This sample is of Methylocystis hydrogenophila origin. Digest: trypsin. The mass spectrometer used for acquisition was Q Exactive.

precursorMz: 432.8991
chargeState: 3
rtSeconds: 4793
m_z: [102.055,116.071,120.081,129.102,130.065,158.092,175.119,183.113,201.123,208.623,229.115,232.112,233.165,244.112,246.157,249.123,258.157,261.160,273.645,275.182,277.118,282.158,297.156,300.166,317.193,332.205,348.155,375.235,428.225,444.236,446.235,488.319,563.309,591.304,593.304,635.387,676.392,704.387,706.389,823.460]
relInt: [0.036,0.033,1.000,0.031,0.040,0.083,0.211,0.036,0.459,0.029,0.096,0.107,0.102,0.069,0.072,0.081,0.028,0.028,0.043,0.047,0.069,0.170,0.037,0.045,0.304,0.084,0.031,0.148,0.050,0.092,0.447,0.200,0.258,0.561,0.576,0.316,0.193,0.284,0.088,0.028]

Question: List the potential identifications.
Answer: RTWFLFEAAR [almost certain, 99%]

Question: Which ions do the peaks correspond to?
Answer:
F immonium: 120.081
y5: 593.304
b4: 591.304
y4: 446.235
y3: 317.193
b5: 704.387
a4: 563.309
y1: 175.119
a5: 676.392
FL-CO internal: 233.165
b3: 444.236
y6: 706.389
y1-NH3: 158.092
FE-CO internal: 249.123
y2: 246.157
FE internal: 277.118
y4-H2O: 428.225
y3-NH3: 300.166
y5++: 297.156
E immonium: 102.055
FEA internal: 348.155
b2: 258.157
FL internal: 261.160

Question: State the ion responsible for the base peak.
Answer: m/z 120.081: F immonium, the immonium ion of phenylalanine.

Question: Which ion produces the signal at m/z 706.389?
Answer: That's y6 at m/z 706.389, in other words the last 6 residues (LFEAAR), charge 1+.